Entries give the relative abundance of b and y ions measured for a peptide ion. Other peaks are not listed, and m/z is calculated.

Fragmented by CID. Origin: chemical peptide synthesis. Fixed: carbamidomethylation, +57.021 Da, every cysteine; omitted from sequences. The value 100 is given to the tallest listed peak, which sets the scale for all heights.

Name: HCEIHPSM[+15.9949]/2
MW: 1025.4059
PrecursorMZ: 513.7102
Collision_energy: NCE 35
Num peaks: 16
166.053 6 y1
253.085 14 y2
270.615 3 b4²⁺
298.097 11 b2
300.644 2 y5²⁺
339.145 3 b5²⁺
350.138 100 y3
427.139 14 b3
431.187 26 b7²⁺
487.197 10 y4
540.224 14 b4
600.281 10 y5
677.282 95 b5
729.324 13 y6
861.367 4 b7
889.354 17 y7

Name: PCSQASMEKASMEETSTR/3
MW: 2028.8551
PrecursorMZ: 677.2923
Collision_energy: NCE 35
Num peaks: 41
258.091 13 b2
276.167 6 y2
297.148 4 y5²⁺
345.123 5 b3
361.669 3 y6²⁺
363.199 4 y3
427.190 3 y7²⁺
464.246 14 y4
470.706 5 y8²⁺
473.181 6 b4
506.224 6 y9²⁺
510.218 6 b9²⁺
544.218 8 b5
545.736 15 b10²⁺
570.272 17 y10²⁺
589.252 13 b11²⁺
593.289 21 y5
631.250 28 b6
634.793 19 y11²⁺
700.313 15 y12²⁺
719.294 4 b13²⁺
722.332 23 y6
743.829 21 y13²⁺
762.291 5 b7
779.348 17 y14²⁺
783.815 9 b14²⁺
834.339 9 b15²⁺
843.377 13 y15²⁺
853.372 22 y7
877.855 13 b16²⁺
886.893 100 y16²⁺
891.333 11 b8
928.379 5 b17²⁺
940.404 34 y8
966.908 36 y17²⁺
1011.441 27 y9
1019.428 5 b9
1090.466 2 b10
1139.536 3 y10
1268.579 1 y11
1308.538 1 b12

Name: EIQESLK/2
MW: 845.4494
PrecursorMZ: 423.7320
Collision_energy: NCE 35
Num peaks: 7
147.113 15 y1
260.197 15 y2
302.669 33 y5²⁺
347.229 52 y3
476.271 100 y4
587.267 15 b5
604.330 26 y5

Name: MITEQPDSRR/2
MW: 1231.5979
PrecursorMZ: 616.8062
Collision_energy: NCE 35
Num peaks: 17
175.119 14 y1
245.132 19 b2
331.220 5 y2
346.180 14 b3
379.699 38 y6²⁺
418.252 100 y3
444.220 48 y7²⁺
475.222 24 b4
494.744 86 y8²⁺
533.279 10 y4
551.286 38 y9²⁺
603.281 43 b5
630.332 19 y5
758.390 24 y6
815.360 24 b7
988.481 10 y8
1058.494 24 b9

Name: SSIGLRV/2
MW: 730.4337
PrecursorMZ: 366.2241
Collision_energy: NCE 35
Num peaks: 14
118.086 2 y1
175.071 25 b2
274.187 7 y2
279.192 38 y5²⁺
288.155 11 b3
307.685 8 b6²⁺
322.708 3 y6²⁺
345.177 7 b4
387.271 11 y3
444.293 100 y4
458.261 3 b5
557.377 66 y5
614.362 9 b6
644.409 2 y6

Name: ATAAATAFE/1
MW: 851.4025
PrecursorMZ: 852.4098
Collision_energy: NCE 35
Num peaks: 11
295.129 8 y2
315.166 2 b4
386.203 12 b5
467.214 13 y4
487.251 17 b6
538.251 6 y5
558.288 67 b7
609.288 12 y6
680.325 8 y7
705.357 100 b8
781.373 2 y8

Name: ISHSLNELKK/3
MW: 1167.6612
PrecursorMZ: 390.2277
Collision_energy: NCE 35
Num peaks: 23
147.113 8 y1
194.650 10 y3²⁺
201.123 24 b2
259.171 3 y4²⁺
275.208 5 y2
316.192 9 y5²⁺
326.674 6 b6²⁺
338.182 6 b3
372.734 26 y6²⁺
416.250 24 y7²⁺
425.214 6 b4
447.738 3 b8²⁺
484.780 100 y8²⁺
511.785 12 b9²⁺
517.334 12 y4
528.296 91 y9²⁺
538.298 5 b5
631.377 8 y5
652.341 4 b6
744.461 1 y6
781.384 5 b7
831.493 5 y7
894.468 4 b8

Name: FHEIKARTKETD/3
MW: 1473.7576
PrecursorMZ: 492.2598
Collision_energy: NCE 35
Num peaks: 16
235.092 5 y2
285.135 54 b2
410.712 3 y7²⁺
414.177 19 b3
441.751 19 b7²⁺
474.759 25 y8²⁺
527.261 3 b4
531.301 35 y9²⁺
556.322 11 b9²⁺
593.278 3 y5
595.822 100 y10²⁺
620.844 13 b10²⁺
655.356 3 b5
664.352 24 y11²⁺
671.367 6 b11²⁺
820.416 2 y7

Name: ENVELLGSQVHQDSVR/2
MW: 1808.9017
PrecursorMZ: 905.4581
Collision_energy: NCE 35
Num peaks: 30
343.161 2 b3
361.219 11 y3
472.204 4 b4
476.246 10 y4
556.776 4 y10²⁺
585.288 7 b5
604.305 21 y5
613.318 4 y11²⁺
669.860 13 y12²⁺
698.372 9 b6
725.352 6 b13²⁺
734.381 13 y13²⁺
741.364 50 y6
755.393 3 b7
783.915 9 y14²⁺
840.432 32 y7
842.425 5 b8
968.491 14 y8
970.484 5 b9
1055.523 22 y9
1069.552 8 b10
1112.544 100 y10
1206.611 12 b11
1225.628 36 y11
1334.670 10 b12
1338.712 12 y12
1449.697 10 b13
1467.755 4 y13
1536.729 2 b14
1635.797 6 b15

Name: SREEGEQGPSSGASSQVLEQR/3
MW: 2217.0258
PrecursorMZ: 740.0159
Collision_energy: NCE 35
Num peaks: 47
273.156 3 y4²⁺
303.178 19 y2
344.648 7 b6²⁺
373.183 2 b3
430.235 1 y7²⁺
432.220 58 y3
437.188 1 b8²⁺
473.751 2 y8²⁺
485.715 3 b9²⁺
502.226 4 b4
509.270 2 y9²⁺
529.231 5 b10²⁺
537.781 1 y10²⁺
545.304 50 y4
559.247 2 b5
572.747 11 b11²⁺
581.297 4 y11²⁺
601.258 8 b12²⁺
636.776 30 b13²⁺
644.373 29 y5
673.339 13 y13²⁺
680.292 11 b14²⁺
688.290 9 b6
701.850 19 y14²⁺
723.808 10 b15²⁺
765.879 5 y15²⁺
772.431 13 y6
787.838 25 b16²⁺
816.348 18 b7
830.400 2 y16²⁺
837.372 70 b17²⁺
859.463 23 y7
873.370 13 b8
893.914 100 b18²⁺
923.432 1 y18²⁺
946.495 29 y8
958.435 35 b19²⁺
987.954 2 y19²⁺
1017.532 7 y9
1022.464 20 b20²⁺
1057.454 6 b10
1074.554 12 y10
1144.487 5 b11
1161.586 4 y11
1201.508 2 b12
1272.545 4 b13
1359.577 2 b14

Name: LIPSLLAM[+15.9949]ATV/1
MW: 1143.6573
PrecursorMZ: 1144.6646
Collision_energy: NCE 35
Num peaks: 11
411.260 3 b4
508.244 3 y5
524.344 3 b5
621.328 2 y6
637.428 6 b6
708.465 9 b7
734.412 2 y7
855.501 20 b8
918.496 100 y9
926.538 52 b9
1027.586 70 b10

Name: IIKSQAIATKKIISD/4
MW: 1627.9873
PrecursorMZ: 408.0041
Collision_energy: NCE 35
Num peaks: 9
221.077 1 y2
227.175 2 b2
438.263 2 y8²⁺
468.280 47 y13³⁺
494.806 2 y9²⁺
505.975 100 y14³⁺
530.324 1 y10²⁺
637.869 8 y12²⁺
641.398 1 b6

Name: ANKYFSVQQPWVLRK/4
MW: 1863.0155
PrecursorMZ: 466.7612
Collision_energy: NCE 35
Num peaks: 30
186.087 3 b2
303.214 3 y2
309.524 2 y7³⁺
312.661 6 b5²⁺
314.182 3 b3
351.227 1 y5²⁺
352.210 13 y8³⁺
356.177 8 b6²⁺
385.233 19 y9³⁺
399.753 22 y6²⁺
405.711 8 b7²⁺
414.244 18 y10³⁺
416.298 6 y3
477.246 4 b4
515.366 6 y4
517.621 3 y12³⁺
527.811 100 y8²⁺
533.769 4 b9²⁺
560.319 18 y13³⁺
573.311 2 b14³⁺
577.346 56 y9²⁺
582.296 1 b10²⁺
598.333 46 y14³⁺
620.862 50 y10²⁺
624.314 9 b5
694.396 10 y11²⁺
711.346 11 b6
775.928 3 y12²⁺
798.498 5 y6
810.414 3 b7

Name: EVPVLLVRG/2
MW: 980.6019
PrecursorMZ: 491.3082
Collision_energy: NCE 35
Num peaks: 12
229.118 7 b2
232.140 8 y2
331.209 25 y3
377.253 100 y7²⁺
425.239 1 b4
444.293 18 y4
453.792 10 b8²⁺
538.324 3 b5
557.377 8 y5
651.408 2 b6
750.476 2 b7
753.498 27 y7